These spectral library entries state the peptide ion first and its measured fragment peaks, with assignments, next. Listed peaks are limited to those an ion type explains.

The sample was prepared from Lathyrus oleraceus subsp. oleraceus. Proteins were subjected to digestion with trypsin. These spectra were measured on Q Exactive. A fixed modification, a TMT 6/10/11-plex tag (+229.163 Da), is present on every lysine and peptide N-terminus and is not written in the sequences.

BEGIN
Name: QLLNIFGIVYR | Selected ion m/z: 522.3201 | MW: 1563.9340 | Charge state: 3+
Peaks
112.09 / 0.03 immonium R-NH3; 120.08 / 0.63 immonium F; 136.08 / 0.16 immonium Y;
143.12 / 0.07 internal GI-CO; 158.09 / 0.09 y1-NH3; 171.11 / 0.08 internal GI;
175.12 / 0.27 y1; 185.16 / 0.03 internal IV-CO; 200.14 / 0.06 internal LN-CO;
205.10 / 0.06 internal FG; 213.16 / 0.03 internal IV; 228.13 / 0.03 internal LN;
230.17 / 0.23 cleaved tag; 235.14 / 0.10 internal VY-CO; 263.14 / 0.05 internal VY;
270.18 / 0.08 internal GIV; 318.18 / 0.11 internal IFG; 321.16 / 0.21 y2-NH3;
330.23 / 0.14 a1; 338.18 / 0.09 y2; 358.23 / 0.81 b1;
420.22 / 0.08 y3-NH3; 437.25 / 0.12 y3; 443.32 / 0.15 a2;
471.31 / 0.99 b2; 550.33 / 0.10 y4; 556.40 / 0.05 a3;
584.40 / 0.51 b3; 607.36 / 0.62 y5; 670.44 / 0.11 a4;
698.44 / 1.00 b4; 737.40 / 0.02 y6-NH3; 754.42 / 0.42 y6;
783.53 / 0.02 a5; 811.52 / 0.07 b5; 867.51 / 0.02 y7
END
Confidence: confident